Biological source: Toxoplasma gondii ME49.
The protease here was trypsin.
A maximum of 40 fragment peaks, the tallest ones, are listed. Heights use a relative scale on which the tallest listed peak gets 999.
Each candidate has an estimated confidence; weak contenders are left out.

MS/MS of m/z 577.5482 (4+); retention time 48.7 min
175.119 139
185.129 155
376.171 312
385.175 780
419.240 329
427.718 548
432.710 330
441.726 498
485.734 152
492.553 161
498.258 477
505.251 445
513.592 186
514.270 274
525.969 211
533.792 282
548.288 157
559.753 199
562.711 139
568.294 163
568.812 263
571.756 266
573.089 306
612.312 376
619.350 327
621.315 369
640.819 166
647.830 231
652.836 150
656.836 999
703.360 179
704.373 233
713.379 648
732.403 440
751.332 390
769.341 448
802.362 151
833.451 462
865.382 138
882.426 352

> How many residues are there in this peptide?
20 residues.

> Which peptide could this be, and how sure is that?
HRVEC(+57.02)SILAVDGHTLAEPFR
Est. probability: 99%
Competing matches: none in contention

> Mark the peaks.
- y1, 175.12
- LA internal, 185.13
- b6-H2O^2, 376.17
- b6^2, 385.18
- y3, 419.24
- b7-H2O^2, 432.71
- b8^2, 498.26
- b4-NH3, 505.25
- y9^2, 514.27
- y4, 548.29
- y11-H2O^2, 612.31
- y11^2, 621.32
- b11^2, 640.82
- y12-H2O^2, 647.83
- y12^2, 656.84
- y13-H2O^2, 704.37
- y13^2, 713.38
- y6, 732.40
- b6-H2O, 751.33
- b6, 769.34
- y7, 833.45
- b7, 882.43